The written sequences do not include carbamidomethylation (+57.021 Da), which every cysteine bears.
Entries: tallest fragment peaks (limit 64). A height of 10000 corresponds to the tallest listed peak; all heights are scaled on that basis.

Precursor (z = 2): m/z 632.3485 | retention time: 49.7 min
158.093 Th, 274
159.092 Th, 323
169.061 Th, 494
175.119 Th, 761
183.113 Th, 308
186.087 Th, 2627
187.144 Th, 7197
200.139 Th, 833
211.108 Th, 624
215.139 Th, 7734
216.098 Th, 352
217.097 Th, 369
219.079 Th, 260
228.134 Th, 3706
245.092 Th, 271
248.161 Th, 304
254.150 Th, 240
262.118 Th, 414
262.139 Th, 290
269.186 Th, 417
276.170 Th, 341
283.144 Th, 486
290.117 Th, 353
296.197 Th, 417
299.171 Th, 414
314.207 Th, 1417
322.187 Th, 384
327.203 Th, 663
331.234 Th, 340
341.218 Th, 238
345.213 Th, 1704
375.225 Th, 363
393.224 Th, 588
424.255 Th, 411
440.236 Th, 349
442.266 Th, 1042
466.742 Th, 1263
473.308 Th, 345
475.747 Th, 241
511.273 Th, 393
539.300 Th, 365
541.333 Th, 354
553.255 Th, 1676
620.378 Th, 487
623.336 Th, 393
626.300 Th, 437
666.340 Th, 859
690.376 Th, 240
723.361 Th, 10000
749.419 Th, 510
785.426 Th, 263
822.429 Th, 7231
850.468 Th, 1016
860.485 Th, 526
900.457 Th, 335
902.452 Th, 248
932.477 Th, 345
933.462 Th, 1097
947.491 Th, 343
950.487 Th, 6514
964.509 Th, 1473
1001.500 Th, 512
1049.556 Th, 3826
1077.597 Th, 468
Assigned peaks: 175.119 is y(1) +R, 322.187 is y(2) +F, 393.224 is y(3) +A, 553.255 is y(4) +C, 666.340 is y(5) +L, 723.361 is y(6) +G, 822.429 is y(7) +V, 950.487 is y(8) +Q, 475.747 is y(8)++, 1049.556 is y(9) +V, 215.139 is b(2) +TL, 314.207 is b(3) +V, 442.266 is b(4) +Q, 541.333 is b(5) +V, 158.093 is y(1)-NH3, 933.462 is y(8)-NH3, 296.197 is b(3)-H2O, 424.255 is b(4)-H2O, 187.144 is a(2), 623.336 is parent-H2O++, 200.139 is int. VQ-CO, 228.134 is int. VQ, 327.203 is int. VQV, 341.218 is int. LVQ
Best candidate: TLVQVGLCAFR
Confidence: firm
Mods: only the fixed ones
Elemental formula: C56H94N16O15S
Calculated mass: 1262.6805 Da
Error: +1.5 ppm
Observed mass: 1262.682 Da
Residues whose order the peaks leave open: T1-L2
Further peaks fit a co-eluting peptide: YFWLLHGLSPHGTIYIDAGAHR [z=4] - 440.236 is y(4), 511.273 is y(5), 626.300 is y(6), 902.452 is y(8)

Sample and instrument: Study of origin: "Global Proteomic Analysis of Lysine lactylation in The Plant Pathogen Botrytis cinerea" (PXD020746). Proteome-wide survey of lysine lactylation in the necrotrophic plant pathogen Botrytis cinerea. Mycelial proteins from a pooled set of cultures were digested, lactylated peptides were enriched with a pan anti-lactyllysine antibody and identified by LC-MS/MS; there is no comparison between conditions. Conditions of this sample: organism: Botrytis cinerea; strain: B05.10; material: mycelium; genotype: wild type; medium: YEPD; extract: anti-lactyllysine enriched tryptic peptides. The proteins were cleaved with trypsin. Instrument = Q Exactive HF; fragmentation = HCD.